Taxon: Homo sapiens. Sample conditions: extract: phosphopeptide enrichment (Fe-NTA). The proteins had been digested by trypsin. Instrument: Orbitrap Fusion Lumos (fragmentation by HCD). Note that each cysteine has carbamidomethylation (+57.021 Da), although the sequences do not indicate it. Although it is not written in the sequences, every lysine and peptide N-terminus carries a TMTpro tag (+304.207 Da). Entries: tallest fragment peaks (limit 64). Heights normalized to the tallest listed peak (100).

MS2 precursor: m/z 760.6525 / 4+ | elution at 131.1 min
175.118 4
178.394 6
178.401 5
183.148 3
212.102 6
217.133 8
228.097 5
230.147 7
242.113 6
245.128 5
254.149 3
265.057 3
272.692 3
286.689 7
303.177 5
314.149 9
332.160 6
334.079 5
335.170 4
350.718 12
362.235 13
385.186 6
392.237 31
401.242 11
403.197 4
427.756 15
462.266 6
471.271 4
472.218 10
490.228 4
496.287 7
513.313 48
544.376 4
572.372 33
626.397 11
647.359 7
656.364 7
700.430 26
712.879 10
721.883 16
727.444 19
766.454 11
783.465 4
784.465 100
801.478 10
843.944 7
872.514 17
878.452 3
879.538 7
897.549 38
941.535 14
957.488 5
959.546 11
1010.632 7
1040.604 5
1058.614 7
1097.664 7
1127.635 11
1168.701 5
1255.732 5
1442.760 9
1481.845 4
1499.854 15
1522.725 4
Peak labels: y1 = 175.118 | y3 = 303.177 | y5 = 513.313 | y6 = 626.397 | y7 = 727.444 | y8 = 784.465 | y9 = 897.549 | y10 = 1010.632 | y11 = 1097.664 | y12 = 1168.701 | y13 = 1255.732 | y15 = 1499.854 | b1 = 362.235 | b3 = 572.372 | b4 = 700.430 | b5 = 801.478 | b6 = 872.514 | b7 = 959.546 | b8 = 1058.614 | y5-NH3 = 496.287 | y8-H2O = 766.454 | y9-H2O = 879.538 | y15-H2O = 1481.845 | b5-H2O = 783.465 | b7-H2O = 941.535 | b8-H2O = 1040.604 | b9-H3PO4 = 1127.635 | b12-H3PO4 = 1442.760 | b12-H2O = 1522.725 | a3 = 544.376 | internal PF-CO = 217.133 | internal PF = 245.128 | internal S[+79.9663]P = 265.057 | internal PFS-H2O = 314.149 | internal PFS = 332.160 | internal PFSA = 403.197 | internal PFSAS = 490.228
Ranked matches:
1) GPLQTASVS[+79.9663]PSMPFSASLLGTLPIGAR: high
2) GPLQTASVSPS[+79.9663]MPFSASLLGTLPIGAR: very low
Modified residues: phosphorylation on S9
Formula: C126[13C]7H221N32[15N]2O42PS
Mass error: -0.9 ppm
Explained intensity: 70%
Protein match: Zinc finger CCCH domain-containing protein 7A (ZC3H7A, Q8IWR0)
Position in protein: 308-334
Species: Homo sapiens
Observed mass: 3038.581 Da
Residues whose order the peaks leave open: P2-L3, S9-M12, P13-F14, P23-I24, G25-A26